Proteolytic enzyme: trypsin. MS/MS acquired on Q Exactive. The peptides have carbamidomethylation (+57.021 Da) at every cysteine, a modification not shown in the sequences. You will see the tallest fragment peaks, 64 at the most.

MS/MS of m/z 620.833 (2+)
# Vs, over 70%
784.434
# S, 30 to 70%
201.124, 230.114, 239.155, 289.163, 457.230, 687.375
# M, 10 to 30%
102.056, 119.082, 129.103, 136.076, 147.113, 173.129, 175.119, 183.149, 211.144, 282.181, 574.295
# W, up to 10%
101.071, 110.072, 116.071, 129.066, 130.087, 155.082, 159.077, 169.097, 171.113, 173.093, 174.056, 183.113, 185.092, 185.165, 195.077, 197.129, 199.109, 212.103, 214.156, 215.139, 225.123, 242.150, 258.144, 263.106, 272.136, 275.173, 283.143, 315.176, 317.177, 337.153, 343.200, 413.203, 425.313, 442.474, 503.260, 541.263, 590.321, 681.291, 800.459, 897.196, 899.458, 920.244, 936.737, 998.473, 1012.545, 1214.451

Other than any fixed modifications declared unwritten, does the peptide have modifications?
No modifications to list.

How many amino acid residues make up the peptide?
11 residues.

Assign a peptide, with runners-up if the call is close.
VELDPIAVDNR, confident

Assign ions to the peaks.
ion	m/z
y7+	784.434
b4+	457.230
a2+	201.124
y2+	289.163
y6+	687.375
y5+	574.295
int. PI-CO	183.149
y1+	175.119
int. PI	211.144
imm E	102.056
int. PIA	282.181
y8+	899.458
y2-NH3+	272.136
y9+	1012.545
y4+	503.260
int. AV	171.113

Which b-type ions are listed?
b4.

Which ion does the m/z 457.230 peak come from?
For m/z 457.230, the assignment is b4+: the first 4 residues (VELD), charge 1+.

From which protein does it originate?
Nucleoid-associated protein HMPREF9195_01682 (HMPREF9195_01682, A0AA87TEP3, Treponema medium), residues 53 to 63.

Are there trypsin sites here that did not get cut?
There are none.